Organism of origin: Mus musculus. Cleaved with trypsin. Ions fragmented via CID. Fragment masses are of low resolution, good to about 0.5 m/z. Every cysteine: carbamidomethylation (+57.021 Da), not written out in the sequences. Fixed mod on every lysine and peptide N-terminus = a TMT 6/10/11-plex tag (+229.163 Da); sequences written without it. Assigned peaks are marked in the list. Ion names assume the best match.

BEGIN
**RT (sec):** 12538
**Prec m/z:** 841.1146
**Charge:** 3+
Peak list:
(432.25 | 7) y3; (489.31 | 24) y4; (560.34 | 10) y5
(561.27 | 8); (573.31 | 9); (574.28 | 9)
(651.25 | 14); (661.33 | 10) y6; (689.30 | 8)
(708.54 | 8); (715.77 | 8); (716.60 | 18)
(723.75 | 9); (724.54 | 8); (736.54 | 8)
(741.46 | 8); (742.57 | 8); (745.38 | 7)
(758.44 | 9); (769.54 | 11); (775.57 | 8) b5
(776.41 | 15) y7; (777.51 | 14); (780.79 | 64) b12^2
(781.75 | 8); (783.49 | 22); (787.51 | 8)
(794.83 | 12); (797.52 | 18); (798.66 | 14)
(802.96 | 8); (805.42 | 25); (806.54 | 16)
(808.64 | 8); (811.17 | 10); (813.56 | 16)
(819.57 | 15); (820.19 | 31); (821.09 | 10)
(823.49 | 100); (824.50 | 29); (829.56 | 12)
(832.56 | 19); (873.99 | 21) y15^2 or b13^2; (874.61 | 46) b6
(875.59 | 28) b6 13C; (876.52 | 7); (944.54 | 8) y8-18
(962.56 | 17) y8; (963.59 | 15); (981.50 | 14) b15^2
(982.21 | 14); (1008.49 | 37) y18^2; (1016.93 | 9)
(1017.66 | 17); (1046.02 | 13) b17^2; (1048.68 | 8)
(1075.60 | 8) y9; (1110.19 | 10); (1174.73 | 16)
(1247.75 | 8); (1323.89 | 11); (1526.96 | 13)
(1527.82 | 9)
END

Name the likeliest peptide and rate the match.
FEVLGVPFSLQLWDTAGQER - 99%

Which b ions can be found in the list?
b5, b6, b12, b15 and b17.

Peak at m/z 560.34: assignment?
m/z 560.34 is due to y5, that is, the last 5 residues (AGQER), charge 1+.

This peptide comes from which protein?
Ras-related protein Rab-34 (Rab34, Q64008), residues 94 to 113; it is shared, with other genes numbering 1.